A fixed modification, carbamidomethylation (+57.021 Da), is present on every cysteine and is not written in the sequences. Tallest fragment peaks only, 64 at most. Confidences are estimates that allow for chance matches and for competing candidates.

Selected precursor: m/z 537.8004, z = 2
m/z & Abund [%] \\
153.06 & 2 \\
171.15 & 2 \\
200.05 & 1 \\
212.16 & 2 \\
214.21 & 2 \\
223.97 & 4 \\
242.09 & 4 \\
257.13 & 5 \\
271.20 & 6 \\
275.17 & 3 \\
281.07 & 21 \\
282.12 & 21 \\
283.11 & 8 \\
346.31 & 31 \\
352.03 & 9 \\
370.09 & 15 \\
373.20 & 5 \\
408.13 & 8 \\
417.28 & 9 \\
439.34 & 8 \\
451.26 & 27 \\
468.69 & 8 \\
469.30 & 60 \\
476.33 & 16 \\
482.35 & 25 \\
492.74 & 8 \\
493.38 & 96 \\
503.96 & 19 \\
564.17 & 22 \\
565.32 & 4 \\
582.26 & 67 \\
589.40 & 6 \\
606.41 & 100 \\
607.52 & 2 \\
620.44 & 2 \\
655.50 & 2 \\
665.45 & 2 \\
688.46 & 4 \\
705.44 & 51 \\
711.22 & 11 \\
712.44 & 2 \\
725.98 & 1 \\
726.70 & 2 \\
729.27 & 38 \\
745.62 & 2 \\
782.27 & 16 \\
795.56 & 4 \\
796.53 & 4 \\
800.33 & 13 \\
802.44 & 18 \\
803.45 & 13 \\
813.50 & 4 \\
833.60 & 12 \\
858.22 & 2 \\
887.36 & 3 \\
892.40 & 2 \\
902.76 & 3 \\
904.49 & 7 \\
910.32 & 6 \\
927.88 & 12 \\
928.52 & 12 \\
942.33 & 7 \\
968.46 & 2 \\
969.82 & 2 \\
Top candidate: (+42.01)-AGAQVIFAQK
ID confidence: 85%
Mods: acetylation on the N-terminus | Molecular formula: C49H79N13O14 | Error: -0.6 ppm | Intensity explained: 67% | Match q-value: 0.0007 | Protein match: Ribonuclease J2 (rnjB, O31760) | Protein's organism: Bacillus subtilis | Precursor neutral mass: 1073.586 Da | Order not fixed by the main ion series: A1-G2
Fragment matches:
606.41  y5
493.38  y4
582.26  b6
469.30  b5
705.44  y6
729.27  b7
346.31  y3
451.26  b5-H2O
476.33  y4-NH3
370.09  b4
800.33  b8
928.52  b9
833.60  y7
352.03  b4-H2O
417.28  y7(2+)
904.49  y8
589.40  y5-NH3
257.13  y2-H2O
242.09  b3
688.46  y6-NH3
275.17  y2
153.06  b2-H2O
607.52  y5 M+1
171.15  b2

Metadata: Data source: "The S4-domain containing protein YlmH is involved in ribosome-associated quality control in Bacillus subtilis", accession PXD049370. Sampled organism(s): Bacillus subtilis subsp. subtilis str. 168. Experimental condition: strain: 168; material: cells; medium: LB; extract: anti-FLAG affinity pull-down, in-gel tryptic digest. Protease used: trypsin. Run on Q Exactive Plus. Fragment m/z values are accurate only to about 0.5.